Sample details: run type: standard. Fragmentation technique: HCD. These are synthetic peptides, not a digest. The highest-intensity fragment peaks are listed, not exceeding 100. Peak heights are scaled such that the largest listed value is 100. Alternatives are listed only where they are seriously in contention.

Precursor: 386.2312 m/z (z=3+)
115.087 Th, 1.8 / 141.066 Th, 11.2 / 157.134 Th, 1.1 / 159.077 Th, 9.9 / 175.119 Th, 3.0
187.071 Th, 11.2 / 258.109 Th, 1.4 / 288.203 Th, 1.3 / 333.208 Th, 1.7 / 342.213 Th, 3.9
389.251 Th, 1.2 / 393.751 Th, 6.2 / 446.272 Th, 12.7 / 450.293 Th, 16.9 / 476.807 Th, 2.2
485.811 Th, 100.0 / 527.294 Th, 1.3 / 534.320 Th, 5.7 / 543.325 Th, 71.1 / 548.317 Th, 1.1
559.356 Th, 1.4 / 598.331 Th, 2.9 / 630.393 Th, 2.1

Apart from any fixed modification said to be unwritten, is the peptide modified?
No, none.

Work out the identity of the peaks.
- 159.077: a2
- 175.119: y1
- 187.071: b2
- 258.109: b3
- 288.203: y2
- 389.251: y3
- 393.751: y7 2+
- 446.272: y4
- 450.293: y8 2+
- 476.807: y9-H2O 2+
- 485.811: y9 2+
- 527.294: b5
- 534.320: y10-H2O 2+
- 543.325: y10 2+
- 559.356: y5
- 598.331: b6
- 630.393: y6

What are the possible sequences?
ADALRALGTLR, 99%

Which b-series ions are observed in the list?
b2, b3, b5 and b6.

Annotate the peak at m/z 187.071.
The identity of the m/z 187.071 peak is b2: the first 2 residues (AD), charge 1+.

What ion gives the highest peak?
Peak at m/z 485.811, assigned y9 2+: the last 9 residues (ALRALGTLR), charge 2+.